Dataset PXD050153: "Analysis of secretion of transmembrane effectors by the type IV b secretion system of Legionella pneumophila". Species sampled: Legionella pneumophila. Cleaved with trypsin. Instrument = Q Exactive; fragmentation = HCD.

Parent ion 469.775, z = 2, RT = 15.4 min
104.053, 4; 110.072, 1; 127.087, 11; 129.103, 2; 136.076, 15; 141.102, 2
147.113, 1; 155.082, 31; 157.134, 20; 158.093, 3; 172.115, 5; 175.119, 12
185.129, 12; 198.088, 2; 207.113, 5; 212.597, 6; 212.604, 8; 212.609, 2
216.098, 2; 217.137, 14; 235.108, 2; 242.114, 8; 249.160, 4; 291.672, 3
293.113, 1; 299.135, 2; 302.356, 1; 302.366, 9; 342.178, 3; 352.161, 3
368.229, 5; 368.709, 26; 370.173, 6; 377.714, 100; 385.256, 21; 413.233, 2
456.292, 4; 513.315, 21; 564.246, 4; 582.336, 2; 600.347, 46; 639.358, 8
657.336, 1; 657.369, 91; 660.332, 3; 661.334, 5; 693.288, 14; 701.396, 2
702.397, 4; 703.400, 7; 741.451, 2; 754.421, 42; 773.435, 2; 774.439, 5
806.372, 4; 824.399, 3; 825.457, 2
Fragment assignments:
y8(2+) 377.714
y7 657.369
y6 600.347
y8 754.421
internal PG 155.082
y8-18(2+) 368.709
y3 385.256
y5 513.315
a2 157.134
b2 185.129
y1 175.119
internal PG-28 127.087
internal PGS 242.114
y7-18 639.358
internal PGSGA 370.173
y3-17 368.229
y4 456.292
y6-18(2+) 291.672
y1-17 158.093
y9(2+) 413.233
y9 825.457
internal SGA 216.098
internal PGSG 299.135
y6-18 582.336
internal SGA-18 198.088
Likeliest peptide: LAPGSGAPLR
Probability correct: 0.99
Calculated monoisotopic mass: 937.5345 Da
Bond coverage: 8 of 9
Observed mass: 937.535 Da
Peptide ends: one end was not made by the enzyme
Order not fixed by the main ion series: P8-L9